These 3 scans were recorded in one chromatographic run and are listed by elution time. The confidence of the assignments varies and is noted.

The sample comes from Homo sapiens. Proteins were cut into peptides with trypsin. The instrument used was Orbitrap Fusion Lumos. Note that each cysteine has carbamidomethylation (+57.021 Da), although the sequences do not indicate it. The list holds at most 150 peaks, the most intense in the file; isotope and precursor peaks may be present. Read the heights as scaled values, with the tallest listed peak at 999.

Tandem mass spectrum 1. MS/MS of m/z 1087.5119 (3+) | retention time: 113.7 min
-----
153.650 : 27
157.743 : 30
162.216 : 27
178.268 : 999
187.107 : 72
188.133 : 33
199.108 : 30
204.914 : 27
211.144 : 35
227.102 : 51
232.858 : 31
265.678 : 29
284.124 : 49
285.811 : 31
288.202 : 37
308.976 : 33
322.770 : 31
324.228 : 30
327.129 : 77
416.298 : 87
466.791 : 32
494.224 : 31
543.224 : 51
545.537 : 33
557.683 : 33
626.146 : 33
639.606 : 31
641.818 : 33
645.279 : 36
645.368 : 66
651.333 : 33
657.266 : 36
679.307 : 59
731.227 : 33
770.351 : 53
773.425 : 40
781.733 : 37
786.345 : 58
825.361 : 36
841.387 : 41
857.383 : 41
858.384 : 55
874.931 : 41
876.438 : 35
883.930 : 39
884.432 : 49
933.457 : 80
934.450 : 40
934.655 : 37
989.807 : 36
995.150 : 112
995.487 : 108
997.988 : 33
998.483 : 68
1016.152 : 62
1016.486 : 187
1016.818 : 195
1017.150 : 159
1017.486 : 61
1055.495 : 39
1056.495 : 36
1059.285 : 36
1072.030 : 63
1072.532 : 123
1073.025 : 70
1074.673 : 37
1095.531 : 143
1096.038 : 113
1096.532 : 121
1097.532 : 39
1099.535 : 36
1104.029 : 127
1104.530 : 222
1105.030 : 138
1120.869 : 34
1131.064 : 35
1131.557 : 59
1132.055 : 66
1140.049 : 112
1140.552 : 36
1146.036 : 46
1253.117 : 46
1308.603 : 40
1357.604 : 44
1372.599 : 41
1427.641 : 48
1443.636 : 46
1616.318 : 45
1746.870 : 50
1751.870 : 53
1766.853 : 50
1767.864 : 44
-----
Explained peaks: 416.298 -> y_3 +LRK | 645.368 -> y_6 +GGD | 773.425 -> y_7 +Q | 933.457 -> y_8 +C | 1372.599 -> y_11 +M[Oxidation]EY | 1443.636 -> y_12 +A | 1766.853 -> y_15 +PLL | 883.930 -> y_15^2 | 997.988 -> y_17^2 +DL | 1016.152 -> y_27^3 | 1308.603 -> y_11-CH4SO | 770.351 -> y_13-NH3^2 | 874.931 -> y_15-H2O^2 | 187.107 -> a_2 | 884.432 -> y_15^2 13C | 998.483 -> y_17^2 13C | 1016.486 -> y_27^3 13C | 1016.818 -> y_27^3 13C2 | 1017.150 -> y_27^3 13C3 | 1767.864 -> y_15 13C
Peptide call: DVPEGMQNLAPNDLPLLAM[Oxidation]EYCQGGDLRK
Est. probability: 90%
Not ruled out: -
Source protein: Inhibitor of nuclear factor kappa-B kinase subunit beta (IKBKB, O14920)
Residues: 78-106
Protein's organism: Homo sapiens

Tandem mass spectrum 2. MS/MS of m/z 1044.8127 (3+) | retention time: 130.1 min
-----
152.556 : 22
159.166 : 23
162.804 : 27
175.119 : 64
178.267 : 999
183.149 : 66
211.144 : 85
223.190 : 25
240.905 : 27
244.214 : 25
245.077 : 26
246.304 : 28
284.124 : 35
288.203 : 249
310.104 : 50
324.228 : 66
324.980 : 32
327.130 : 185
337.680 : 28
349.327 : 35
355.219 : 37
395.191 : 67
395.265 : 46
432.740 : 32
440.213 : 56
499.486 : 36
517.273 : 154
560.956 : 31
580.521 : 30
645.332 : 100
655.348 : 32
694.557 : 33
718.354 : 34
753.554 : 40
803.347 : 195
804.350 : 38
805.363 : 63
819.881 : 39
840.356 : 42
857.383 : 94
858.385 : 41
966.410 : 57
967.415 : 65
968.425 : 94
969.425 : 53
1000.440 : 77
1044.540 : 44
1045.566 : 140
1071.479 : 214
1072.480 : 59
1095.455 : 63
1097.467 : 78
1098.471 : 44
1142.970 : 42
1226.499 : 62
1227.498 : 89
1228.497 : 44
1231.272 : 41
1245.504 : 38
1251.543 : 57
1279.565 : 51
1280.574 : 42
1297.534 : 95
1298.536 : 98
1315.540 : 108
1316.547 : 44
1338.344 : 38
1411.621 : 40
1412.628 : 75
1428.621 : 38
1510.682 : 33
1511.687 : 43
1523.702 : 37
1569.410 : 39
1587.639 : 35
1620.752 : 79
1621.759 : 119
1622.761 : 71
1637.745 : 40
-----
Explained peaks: 175.119 -> y_1 +R | 288.203 -> y_2 +L | 517.273 -> y_5 +GGD | 645.332 -> y_6 +Q | 805.363 -> y_7 +C | 968.425 -> y_8 +Y | 1097.467 -> y_9 +E | 1315.540 -> y_11 +AM[Oxidation] | 1428.621 -> y_12 +L | 819.881 -> y_14^2 +PL | 1226.499 -> y_10-H2O | 1251.543 -> y_11-CH4SO | 1297.534 -> y_11-H2O | 1523.702 -> y_13-H2O | 1620.752 -> y_14-H2O | 967.415 -> b_9-NH3 | 284.124 -> internal-PEG | 324.228 -> internal-LPL | 327.130 -> internal-PND | 395.265 -> internal-PLLA | 440.213 -> internal-PNDL | 969.425 -> y_8 13C | 1098.471 -> y_9 13C | 1227.498 -> y_10-H2O 13C | 1228.497 -> y_10-H2O 13C2 | 1298.536 -> y_11-H2O 13C | 1316.547 -> y_11 13C | 1621.759 -> y_14-H2O 13C | 1622.761 -> y_14-H2O 13C2
Peptide call: DVPEGMQNLAPNDLPLLAM[Oxidation]EYCQGGDLR
Est. probability: 55%
Not ruled out: DVPEGM[Oxidation]QNLAPNDLPLLAMEYCQGGDLR (confidence 35%)
Positional isomers that this scan does not fully resolve.
Source protein: Inhibitor of nuclear factor kappa-B kinase subunit beta (IKBKB, O14920)
Residues: 78-105
Protein's organism: Homo sapiens

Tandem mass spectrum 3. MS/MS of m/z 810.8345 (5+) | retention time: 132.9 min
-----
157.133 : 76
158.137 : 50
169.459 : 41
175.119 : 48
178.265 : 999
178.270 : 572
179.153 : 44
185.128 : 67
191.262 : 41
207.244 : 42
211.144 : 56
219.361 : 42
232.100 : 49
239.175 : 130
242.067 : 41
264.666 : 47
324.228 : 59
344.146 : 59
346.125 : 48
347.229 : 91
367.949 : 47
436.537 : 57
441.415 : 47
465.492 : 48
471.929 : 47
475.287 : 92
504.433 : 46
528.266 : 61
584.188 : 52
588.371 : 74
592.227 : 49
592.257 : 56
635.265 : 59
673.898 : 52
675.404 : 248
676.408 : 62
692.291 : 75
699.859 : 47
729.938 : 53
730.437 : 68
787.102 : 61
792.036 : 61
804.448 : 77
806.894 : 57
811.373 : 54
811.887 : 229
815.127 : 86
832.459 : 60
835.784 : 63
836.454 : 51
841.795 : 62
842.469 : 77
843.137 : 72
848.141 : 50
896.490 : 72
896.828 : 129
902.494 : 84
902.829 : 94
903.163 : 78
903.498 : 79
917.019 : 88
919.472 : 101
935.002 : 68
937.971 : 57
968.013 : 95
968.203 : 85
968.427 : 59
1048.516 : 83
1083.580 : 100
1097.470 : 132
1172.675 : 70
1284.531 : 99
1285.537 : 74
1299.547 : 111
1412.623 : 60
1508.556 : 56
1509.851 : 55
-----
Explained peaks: 347.229 -> y_3 +SLK | 475.287 -> y_4 +Q | 588.371 -> y_5 +L | 675.404 -> y_6 +S | 804.448 -> y_7 +E | 919.472 -> y_8 +D | 1048.516 -> y_9 +E | 185.128 -> b_2 +AL | 528.266 -> b_5 +DDI | 729.938 -> b_13^2 | 917.019 -> b_16^2 +LNM[Oxidation] | 848.141 -> b_23^3 | 902.494 -> b_24^3 +Y | 157.133 -> a_2 | 344.146 -> internal-LDD | 346.125 -> internal-TED | 676.408 -> y_6 13C | 730.437 -> b_13^2 13C | 902.829 -> b_24^3 13C | 903.163 -> b_24^3 13C2 | 903.498 -> b_24^3 13C3
Peptide call: ALDDILNLKLVHILNM[Oxidation]VTGTIHTYPVTEDESLQSLK
Est. probability: 90%
Not ruled out: -
Source protein: Inhibitor of nuclear factor kappa-B kinase subunit beta (IKBKB, O14920)
Residues: 302-337
Protein's organism: Homo sapiens